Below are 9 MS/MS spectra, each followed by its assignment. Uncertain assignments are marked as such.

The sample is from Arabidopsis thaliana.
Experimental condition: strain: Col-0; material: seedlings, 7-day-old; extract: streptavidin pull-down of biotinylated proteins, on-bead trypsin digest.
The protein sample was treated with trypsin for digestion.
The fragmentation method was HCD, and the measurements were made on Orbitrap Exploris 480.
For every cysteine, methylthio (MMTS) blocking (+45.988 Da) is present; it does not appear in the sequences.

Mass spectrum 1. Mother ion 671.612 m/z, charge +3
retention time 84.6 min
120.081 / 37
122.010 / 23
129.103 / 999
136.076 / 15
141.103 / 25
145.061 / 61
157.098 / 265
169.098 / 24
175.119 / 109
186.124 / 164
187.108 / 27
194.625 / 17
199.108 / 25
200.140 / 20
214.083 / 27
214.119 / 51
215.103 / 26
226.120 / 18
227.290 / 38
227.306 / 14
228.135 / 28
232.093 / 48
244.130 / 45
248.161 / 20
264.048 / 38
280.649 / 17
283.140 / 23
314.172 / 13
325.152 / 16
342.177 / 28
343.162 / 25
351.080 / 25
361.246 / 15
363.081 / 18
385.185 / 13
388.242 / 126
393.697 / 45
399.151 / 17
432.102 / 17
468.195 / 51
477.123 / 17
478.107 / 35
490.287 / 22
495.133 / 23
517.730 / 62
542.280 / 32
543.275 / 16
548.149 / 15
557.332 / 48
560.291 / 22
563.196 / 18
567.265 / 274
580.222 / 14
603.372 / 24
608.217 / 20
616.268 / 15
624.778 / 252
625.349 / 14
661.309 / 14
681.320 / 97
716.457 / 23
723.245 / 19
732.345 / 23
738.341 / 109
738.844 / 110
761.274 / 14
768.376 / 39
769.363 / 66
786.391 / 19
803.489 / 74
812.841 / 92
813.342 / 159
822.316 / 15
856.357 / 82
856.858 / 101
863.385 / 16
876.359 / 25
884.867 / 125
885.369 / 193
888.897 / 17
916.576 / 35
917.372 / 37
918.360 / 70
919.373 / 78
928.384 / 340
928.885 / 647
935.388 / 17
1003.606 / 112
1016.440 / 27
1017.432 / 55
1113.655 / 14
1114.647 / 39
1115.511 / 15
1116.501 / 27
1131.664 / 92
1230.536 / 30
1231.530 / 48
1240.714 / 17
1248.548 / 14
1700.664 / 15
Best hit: GVSGSCNIDVVCPEGDGRR picked at isotope +1
Match confidence: leaning, 65%
Could also be: GVSGSCN(deam)IDVVCPEGDGRR (doubtful, 15%); another sequence or form (doubtful, 20%)
Ions assigned, assuming the first: 129.103 a2, 145.061 internal-SG, 157.098 b2, 169.098 internal-VS-18, 175.119 y1, 187.108 internal-VS, 194.625 y3(2+), 200.140 internal-NI-28, 214.083 internal-SGS-18, 215.103 internal-DV, 226.120 b3-18, 228.135 internal-NI, 232.093 internal-SGS, 244.130 b3, 264.048 internal-CN, 280.649 y5(2+), 283.140 b4-18, 314.172 internal-DVV, 343.162 internal-NID, 351.080 internal-SCN, 385.185 y7-17(2+), 388.242 y3, 393.697 y7(2+), 399.151 internal-PEGD, 468.195 y8(2+), 517.730 y9(2+), 542.280 y5-18, 560.291 y5, 567.265 y10(2+), 616.268 y11-17(2+), 624.778 y11(2+), 681.320 y12(2+), 738.341 y13(2+), 738.844 y13(2+) iso1, 768.376 y7-18, 769.363 y7-17, 786.391 y7, 812.841 y14(2+), 813.342 y14(2+) iso1, 856.357 y15(2+), 856.858 y15(2+) iso1, 876.359 y16-17(2+), 884.867 y16(2+), 885.369 y16(2+) iso1, 917.372 y8-18, 918.360 y8-17, 919.373 b18(2+), 928.384 y17(2+), 928.885 y17(2+) iso1, 935.388 y8, 1016.440 y9-18, 1017.432 y9-17, 1115.511 y10-18, 1116.501 y10-17, 1230.536 y11-18, 1231.530 y11-17, 1248.548 y11

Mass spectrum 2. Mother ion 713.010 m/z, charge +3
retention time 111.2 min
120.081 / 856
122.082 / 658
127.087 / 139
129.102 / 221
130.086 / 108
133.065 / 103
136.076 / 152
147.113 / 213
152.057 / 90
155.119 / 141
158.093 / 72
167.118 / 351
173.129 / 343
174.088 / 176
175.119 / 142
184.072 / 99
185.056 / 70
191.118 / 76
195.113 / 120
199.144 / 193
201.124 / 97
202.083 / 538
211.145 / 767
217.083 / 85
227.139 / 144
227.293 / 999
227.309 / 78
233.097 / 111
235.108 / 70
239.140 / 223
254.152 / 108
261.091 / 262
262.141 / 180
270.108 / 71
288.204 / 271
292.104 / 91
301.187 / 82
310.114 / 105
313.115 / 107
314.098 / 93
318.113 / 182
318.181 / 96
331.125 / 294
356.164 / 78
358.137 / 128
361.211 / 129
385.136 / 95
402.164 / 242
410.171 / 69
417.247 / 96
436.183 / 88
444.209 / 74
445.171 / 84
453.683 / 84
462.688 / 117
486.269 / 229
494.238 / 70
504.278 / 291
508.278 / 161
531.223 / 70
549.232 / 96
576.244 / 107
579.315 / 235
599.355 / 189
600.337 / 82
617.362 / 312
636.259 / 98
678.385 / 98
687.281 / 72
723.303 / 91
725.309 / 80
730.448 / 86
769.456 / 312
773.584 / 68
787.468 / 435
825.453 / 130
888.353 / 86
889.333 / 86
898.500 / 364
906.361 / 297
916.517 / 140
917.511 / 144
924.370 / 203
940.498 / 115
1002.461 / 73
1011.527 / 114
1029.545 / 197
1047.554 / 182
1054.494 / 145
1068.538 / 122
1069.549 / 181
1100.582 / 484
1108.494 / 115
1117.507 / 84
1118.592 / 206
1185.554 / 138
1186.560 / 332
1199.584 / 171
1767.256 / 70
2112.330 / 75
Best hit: unassigned

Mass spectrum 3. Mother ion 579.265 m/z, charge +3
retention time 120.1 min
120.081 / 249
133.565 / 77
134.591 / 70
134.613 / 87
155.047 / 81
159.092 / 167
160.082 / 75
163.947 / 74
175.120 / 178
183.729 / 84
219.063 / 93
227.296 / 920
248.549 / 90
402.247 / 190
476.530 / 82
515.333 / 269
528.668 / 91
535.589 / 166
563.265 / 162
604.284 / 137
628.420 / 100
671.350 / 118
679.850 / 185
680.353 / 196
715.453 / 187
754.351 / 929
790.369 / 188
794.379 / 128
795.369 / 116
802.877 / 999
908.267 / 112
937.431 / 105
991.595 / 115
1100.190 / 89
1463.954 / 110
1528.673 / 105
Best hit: MPCTEDYLSLILNR with a sodium ion in place of a proton (+21.982 Da); the site is not settled
Match confidence: fairly confident, 90%
Ions assigned: 175.120 y1, 402.247 y3, 515.333 y4, 535.589 y13(3+), 628.420 y5, 679.850 y11(2+), 680.353 y11(2+) iso1, 715.453 y6, 754.351 y12(2+), 802.877 y13(2+), 908.267 b7, 991.595 y8

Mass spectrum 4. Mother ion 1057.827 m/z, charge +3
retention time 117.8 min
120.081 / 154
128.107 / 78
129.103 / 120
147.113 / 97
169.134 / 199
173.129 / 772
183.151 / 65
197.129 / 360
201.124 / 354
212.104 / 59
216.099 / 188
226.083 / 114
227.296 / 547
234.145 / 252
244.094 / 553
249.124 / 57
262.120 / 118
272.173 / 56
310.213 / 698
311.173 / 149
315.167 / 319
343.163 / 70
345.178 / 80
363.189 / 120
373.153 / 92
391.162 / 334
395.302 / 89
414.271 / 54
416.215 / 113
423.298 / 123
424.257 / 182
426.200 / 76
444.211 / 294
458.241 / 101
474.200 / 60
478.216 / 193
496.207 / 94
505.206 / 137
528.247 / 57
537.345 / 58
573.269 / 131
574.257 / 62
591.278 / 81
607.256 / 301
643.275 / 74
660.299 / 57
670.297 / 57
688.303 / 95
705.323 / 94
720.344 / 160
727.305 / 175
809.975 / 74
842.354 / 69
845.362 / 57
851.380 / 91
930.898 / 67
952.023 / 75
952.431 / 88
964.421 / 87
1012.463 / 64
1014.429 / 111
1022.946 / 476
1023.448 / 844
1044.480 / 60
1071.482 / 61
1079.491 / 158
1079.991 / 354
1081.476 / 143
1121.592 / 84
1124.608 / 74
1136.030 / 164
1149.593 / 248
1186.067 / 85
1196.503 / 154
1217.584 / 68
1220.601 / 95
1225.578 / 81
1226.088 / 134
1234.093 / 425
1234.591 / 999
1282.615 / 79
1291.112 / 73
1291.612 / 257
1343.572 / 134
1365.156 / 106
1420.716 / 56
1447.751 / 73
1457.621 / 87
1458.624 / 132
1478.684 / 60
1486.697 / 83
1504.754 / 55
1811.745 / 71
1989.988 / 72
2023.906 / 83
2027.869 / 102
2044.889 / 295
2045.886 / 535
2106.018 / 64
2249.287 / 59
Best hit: unknown

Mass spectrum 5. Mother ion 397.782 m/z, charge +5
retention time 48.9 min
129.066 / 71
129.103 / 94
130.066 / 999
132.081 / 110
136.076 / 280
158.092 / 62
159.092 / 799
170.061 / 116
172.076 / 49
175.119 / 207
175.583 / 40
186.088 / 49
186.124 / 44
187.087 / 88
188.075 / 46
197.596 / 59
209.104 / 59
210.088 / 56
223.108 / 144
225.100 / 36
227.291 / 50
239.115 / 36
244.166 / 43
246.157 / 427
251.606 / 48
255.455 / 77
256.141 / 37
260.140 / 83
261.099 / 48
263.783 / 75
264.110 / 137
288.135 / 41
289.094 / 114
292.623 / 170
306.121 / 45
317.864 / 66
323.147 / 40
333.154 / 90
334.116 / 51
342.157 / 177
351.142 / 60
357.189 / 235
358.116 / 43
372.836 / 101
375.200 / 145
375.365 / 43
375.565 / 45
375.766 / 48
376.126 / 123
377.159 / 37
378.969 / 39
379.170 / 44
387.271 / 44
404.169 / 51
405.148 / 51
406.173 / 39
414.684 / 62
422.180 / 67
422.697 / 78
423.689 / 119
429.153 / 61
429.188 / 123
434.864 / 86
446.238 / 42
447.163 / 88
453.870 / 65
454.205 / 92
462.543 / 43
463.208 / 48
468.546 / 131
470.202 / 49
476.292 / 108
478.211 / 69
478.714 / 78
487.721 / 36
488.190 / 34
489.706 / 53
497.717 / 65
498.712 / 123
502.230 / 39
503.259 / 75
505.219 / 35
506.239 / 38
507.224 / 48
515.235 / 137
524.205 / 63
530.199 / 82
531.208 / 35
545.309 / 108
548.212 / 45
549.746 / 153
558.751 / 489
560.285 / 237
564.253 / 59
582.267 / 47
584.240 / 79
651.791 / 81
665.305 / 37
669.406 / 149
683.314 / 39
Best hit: unknown

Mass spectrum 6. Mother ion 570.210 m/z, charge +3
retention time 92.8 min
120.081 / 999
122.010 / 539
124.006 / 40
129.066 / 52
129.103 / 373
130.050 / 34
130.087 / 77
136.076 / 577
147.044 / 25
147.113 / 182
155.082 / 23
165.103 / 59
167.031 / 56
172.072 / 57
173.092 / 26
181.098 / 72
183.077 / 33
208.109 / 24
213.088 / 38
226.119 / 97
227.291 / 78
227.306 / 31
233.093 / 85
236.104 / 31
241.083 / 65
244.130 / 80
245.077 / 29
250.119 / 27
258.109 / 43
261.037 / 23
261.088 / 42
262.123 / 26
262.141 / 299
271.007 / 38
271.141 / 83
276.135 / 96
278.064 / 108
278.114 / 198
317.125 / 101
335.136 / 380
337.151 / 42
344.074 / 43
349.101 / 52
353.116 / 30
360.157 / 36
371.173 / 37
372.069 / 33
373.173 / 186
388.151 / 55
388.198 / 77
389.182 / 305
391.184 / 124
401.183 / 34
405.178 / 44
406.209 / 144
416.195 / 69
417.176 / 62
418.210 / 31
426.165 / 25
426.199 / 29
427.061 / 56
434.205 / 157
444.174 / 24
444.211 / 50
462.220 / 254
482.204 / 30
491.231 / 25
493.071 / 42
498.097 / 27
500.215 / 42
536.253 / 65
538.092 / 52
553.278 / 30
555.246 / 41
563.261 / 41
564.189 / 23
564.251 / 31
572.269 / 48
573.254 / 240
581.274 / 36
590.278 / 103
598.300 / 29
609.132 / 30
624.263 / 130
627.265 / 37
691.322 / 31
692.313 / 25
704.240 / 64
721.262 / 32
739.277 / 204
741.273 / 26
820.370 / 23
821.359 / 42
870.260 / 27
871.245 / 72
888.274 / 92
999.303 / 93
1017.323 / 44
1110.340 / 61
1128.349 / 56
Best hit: YNGVFQ(-nh3)ECCQAEDK
Match confidence: leaning, 75%
Could also be: another sequence or form (doubtful, 25%)
Ions assigned: 120.081 Imm-F, 129.103 y1-18, 130.087 y1-17, 136.076 Imm-Y, 147.113 y1, 172.072 internal-NG, 213.088 internal-Q(-nh3)E-28, 241.083 internal-Q(-nh3)E, 244.130 y2-18, 245.077 internal-ED, 250.119 a2, 261.088 b2-17, 262.141 y2, 271.141 internal-NGV, 278.064 internal-CQ, 278.114 b2, 317.125 b3-18, 335.136 b3, 349.101 internal-CQA, 373.173 y3-18, 388.151 internal-FQ(-nh3)E, 391.184 y3, 406.209 a4, 416.195 b4-18, 417.176 b4-17, 418.210 internal-NGVF, 427.061 internal-CCQ, 434.205 b4, 444.174 internal-QAED, 444.211 y4-18, 462.220 y4, 498.097 internal-CCQA, 553.278 a5, 563.261 b5-18, 564.251 b5-17, 572.269 y5-18, 573.254 y5-17, 581.274 b5, 590.278 y5, 721.262 y6-18, 739.277 y6, 870.260 y7-18, 871.245 y7-17, 888.274 y7, 999.303 y8-18, 1017.323 y8, 1110.340 y9-18, 1128.349 y9

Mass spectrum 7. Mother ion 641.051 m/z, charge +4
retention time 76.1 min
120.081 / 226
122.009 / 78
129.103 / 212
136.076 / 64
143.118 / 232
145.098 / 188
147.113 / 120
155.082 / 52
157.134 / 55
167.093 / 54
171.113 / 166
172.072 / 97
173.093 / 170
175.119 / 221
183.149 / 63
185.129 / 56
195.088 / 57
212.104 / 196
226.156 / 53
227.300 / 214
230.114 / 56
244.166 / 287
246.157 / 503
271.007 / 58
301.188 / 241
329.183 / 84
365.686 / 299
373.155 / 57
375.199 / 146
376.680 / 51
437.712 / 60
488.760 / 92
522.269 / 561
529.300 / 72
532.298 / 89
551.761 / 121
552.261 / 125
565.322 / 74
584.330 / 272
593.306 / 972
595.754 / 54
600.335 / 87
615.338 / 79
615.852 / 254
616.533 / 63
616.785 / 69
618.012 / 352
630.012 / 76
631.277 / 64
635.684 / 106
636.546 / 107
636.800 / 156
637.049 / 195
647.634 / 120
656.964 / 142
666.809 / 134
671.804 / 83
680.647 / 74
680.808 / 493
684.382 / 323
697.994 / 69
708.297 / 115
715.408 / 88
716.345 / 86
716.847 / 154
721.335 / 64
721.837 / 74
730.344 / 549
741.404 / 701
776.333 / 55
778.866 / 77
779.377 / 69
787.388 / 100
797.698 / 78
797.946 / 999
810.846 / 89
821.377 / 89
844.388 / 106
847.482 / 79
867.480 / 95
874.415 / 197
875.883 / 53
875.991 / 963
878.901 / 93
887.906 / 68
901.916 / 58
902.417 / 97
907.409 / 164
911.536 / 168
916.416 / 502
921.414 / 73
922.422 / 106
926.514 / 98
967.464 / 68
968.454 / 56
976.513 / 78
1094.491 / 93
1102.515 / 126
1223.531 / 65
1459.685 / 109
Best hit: VANGEPLPLSQSEVPMSGHAFEAR, carrying a potassium ion in place of a proton (+37.956 Da) at an undetermined site
Match confidence: tentative, 40%
Could also be: another sequence or form (tentative, 60%)
Ions assigned: 120.081 Imm-F, 143.118 a2, 171.113 b2, 175.119 y1, 246.157 y2, 329.183 internal-LSQ, 365.686 y6(2+), 373.155 internal-PMSG, 375.199 y3, 437.712 y8(2+), 522.269 y4, 551.761 y10(2+), 552.261 y10(2+) iso1, 593.306 y5, 636.546 precursor-18(4+), 636.800 precursor-17(4+), 637.049 precursor-17(4+) iso1, 787.388 y7, 797.698 y22(3+), 821.377 y23(3+), 874.415 y8, 1102.515 y10, 1459.685 b14

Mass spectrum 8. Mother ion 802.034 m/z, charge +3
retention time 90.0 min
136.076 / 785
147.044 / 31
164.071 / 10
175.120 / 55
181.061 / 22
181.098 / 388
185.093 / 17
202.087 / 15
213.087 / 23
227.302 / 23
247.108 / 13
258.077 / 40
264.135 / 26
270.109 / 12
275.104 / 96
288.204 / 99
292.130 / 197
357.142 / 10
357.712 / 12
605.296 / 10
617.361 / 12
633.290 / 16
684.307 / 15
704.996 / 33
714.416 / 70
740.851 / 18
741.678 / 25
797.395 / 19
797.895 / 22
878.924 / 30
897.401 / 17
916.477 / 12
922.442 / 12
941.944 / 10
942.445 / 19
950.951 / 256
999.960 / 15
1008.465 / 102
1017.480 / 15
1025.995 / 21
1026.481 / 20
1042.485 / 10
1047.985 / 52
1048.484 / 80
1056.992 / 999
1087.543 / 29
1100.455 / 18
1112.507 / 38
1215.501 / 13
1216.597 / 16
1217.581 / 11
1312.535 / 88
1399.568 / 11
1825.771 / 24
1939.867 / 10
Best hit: YQPDGSYLIEEGNDSPSLELR + a sodium ion in place of a proton (+21.982 Da) (site open)
Match confidence: fairly confident, 90%
Ions assigned: 136.076 Imm-Y, 175.120 y1, 185.093 internal-SP, 213.087 internal-PD, 264.135 a2, 270.109 internal-PDG, 275.104 b2-17, 288.204 y2, 292.130 b2, 357.142 internal-PDGS, 357.712 y6(2+), 617.361 y5, 633.290 internal-PDGSYL, 684.307 y12(2+), 704.996 y19(3+), 714.416 y6, 740.851 y13(2+), 797.395 y14(2+), 797.895 y14(2+) iso1, 878.924 y15(2+), 916.477 y8, 922.442 y16(2+), 941.944 y17-18(2+), 942.445 y17-17(2+), 950.951 y17(2+), 999.960 y18-17(2+), 1008.465 y18(2+), 1047.985 y19-18(2+), 1048.484 y19-17(2+), 1056.992 y19(2+), 1087.543 y10, 1112.507 y20-17(2+)

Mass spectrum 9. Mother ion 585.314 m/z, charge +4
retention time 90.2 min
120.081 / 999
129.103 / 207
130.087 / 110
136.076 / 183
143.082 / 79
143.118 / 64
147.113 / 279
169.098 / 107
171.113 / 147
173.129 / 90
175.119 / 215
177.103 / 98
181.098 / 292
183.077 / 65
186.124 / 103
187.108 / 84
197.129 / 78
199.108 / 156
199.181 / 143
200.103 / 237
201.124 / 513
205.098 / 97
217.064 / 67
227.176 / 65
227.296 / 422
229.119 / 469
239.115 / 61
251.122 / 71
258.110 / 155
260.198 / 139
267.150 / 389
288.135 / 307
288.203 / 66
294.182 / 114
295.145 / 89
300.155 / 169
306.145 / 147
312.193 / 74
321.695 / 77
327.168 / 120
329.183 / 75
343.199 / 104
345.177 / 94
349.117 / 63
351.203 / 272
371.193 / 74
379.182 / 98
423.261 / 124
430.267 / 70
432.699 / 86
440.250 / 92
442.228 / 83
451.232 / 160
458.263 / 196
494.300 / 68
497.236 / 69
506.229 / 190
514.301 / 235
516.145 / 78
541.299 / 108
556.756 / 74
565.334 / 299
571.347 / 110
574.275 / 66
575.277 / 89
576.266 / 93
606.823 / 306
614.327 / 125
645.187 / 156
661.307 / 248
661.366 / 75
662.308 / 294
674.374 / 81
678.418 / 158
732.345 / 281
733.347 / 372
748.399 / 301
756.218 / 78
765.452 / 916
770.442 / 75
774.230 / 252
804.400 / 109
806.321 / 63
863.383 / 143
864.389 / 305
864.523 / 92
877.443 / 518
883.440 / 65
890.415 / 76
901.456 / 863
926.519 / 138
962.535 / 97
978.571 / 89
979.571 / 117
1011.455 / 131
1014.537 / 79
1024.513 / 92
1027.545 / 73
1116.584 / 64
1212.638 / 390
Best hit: IGSSLIAQAADVPTLPW(kyn)SGSHVK
Match confidence: fairly confident, 90%
Ions assigned: 129.103 y1-18, 130.087 y1-17, 143.118 a2, 147.113 y1, 171.113 b2, 258.110 internal-AAD, 294.182 internal-PTL-18, 312.193 internal-PTL, 327.168 b4-18, 345.177 b4, 430.267 a5, 440.250 b5-18, 442.228 y8-18(2+), 451.232 y8(2+), 458.263 b5, 571.347 b6, 606.823 y11(2+), 614.327 y6, 770.442 b8, 804.400 y7, 883.440 y8-18, 901.456 y8, 1014.537 y9, 1027.545 b11, 1212.638 y11